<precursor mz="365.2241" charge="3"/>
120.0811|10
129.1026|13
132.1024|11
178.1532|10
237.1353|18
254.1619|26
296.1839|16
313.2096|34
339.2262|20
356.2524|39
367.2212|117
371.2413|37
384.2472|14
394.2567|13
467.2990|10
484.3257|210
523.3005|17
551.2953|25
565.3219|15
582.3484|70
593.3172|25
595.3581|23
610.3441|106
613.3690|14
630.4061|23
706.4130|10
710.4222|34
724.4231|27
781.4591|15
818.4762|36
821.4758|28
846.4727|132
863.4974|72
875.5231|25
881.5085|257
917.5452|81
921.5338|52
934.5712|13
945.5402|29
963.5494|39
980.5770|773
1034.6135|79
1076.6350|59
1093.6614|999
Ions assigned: y1 (132.1024), y4 (484.3257), y5 (613.3690), y6 (710.4222), y7 (781.4591), b2 (313.2096), b3 (384.2472), b5 (610.3441), b7 (863.4974), y4-NH3 (467.2990), y5-H2O (595.3581), b2-NH3 (296.1839), b3-NH3 (367.2212), b5-NH3 (593.3172), b7-NH3 (846.4727), b8-NH3 (945.5402), a3 (356.2524), a5 (582.3484), prec (1093.6614)
Proposed sequence: RRAPEPRVI (99%)
Modifications: none
Calculated monoisotopic mass: 1092.6516 Da
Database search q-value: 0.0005
Source protein: Alpha-ketoglutarate-dependent dioxygenase alkB homolog 3 (ALKBH3, Q96Q83)
Protein positions: 64-72

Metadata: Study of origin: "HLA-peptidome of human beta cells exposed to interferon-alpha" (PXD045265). In terms of species, the sample is from Homo sapiens. HLA-I immunoprecipitation with W6/32 antibody, peptides eluted in 10% acetic acid, fractionated by RP-HPLC (odd/even pools), analysed on Ultimate 3000 RSLCnano with Fusion Lumos, C18 column, DDA, label-free. Sample details: strain: ECN90 beta-cell line; material: pancreatic beta cells; treatment: interferon-alpha; fraction: odd HPLC fractions pool. Protease treatment was omitted before the peptides were measured.